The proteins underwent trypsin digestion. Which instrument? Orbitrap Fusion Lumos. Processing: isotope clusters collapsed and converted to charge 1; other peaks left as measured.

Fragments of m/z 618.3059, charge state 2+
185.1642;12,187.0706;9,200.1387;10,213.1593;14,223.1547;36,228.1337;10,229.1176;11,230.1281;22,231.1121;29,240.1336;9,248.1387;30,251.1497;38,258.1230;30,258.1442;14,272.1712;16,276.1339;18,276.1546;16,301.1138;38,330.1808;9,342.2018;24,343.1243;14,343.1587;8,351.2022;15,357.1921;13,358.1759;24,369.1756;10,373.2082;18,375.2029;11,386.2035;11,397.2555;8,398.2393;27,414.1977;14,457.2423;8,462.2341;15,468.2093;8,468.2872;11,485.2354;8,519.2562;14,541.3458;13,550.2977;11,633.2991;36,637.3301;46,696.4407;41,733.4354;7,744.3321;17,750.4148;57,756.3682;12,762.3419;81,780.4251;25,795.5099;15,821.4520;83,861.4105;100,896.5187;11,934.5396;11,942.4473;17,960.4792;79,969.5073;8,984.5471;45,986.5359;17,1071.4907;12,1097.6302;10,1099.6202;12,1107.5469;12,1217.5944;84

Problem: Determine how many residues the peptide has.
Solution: The peptide has 10 residues.

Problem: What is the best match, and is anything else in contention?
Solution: QFVVENGWEK, 99%

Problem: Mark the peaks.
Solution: 248.1387 is a2; 258.1230 is b2-H2O; 258.1442 is y2-H2O; 276.1339 is b2; 276.1546 is y2; 301.1138 is int ENG; 343.1587 is int VEN; 357.1921 is b3-H2O; 358.1759 is b3-NH3; 375.2029 is b3; 457.2423 is b4-NH3; 462.2341 is y3; 519.2562 is y4; 633.2991 is y5; 744.3321 is y6-H2O; 756.3682 is b7-H2O; 762.3419 is y6; 861.4105 is y7; 942.4473 is b8-H2O; 960.4792 is y8; 1071.4907 is b9-H2O; 1107.5469 is y9